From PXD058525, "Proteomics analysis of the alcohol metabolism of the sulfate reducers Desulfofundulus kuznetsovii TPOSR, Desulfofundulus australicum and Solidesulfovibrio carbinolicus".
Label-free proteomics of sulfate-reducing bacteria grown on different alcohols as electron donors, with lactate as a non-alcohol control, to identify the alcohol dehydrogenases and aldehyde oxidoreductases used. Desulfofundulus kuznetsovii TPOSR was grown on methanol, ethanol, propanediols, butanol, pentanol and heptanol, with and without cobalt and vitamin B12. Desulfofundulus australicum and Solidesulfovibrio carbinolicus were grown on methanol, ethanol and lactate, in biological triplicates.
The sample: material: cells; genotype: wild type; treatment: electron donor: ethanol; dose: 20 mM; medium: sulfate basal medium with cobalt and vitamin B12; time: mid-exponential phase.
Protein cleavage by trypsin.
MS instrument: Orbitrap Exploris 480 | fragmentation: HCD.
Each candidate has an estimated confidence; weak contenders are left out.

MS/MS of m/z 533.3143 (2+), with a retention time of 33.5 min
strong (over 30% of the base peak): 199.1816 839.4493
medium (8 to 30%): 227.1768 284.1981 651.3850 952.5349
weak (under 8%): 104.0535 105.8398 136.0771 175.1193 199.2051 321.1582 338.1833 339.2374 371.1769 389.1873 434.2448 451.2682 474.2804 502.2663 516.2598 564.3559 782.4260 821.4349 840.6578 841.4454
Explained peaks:
- y1 +R, 175.1193
- y2 +Y, 338.1833
- y3 +L, 451.2682
- y4 +I, 564.3559
- y5 +S, 651.3850
- y6 +M, 782.4260
- y7 +G, 839.4493
- y8 +L, 952.5349
- b2 +IL, 227.1768
- b3 +G, 284.1981
- b5 +MS, 502.2663
- y2-17, 321.1582
- y3-17, 434.2448
- y7-18, 821.4349
- a2, 199.1816
- internal LGMS, 389.1873
- M immonium, 104.0535
- Y immonium, 136.0771
Matches: {"ILGMSILYR": "near certain, 99%"}
Calculated mass: 1064.6052 Da
Bonds covered: 8 of 8
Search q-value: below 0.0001
Source protein: Arginine--tRNA ligase (argS, A0A4P6HNX3)
Neutral mass: 1064.614 Da
Order not shown by the fragments: none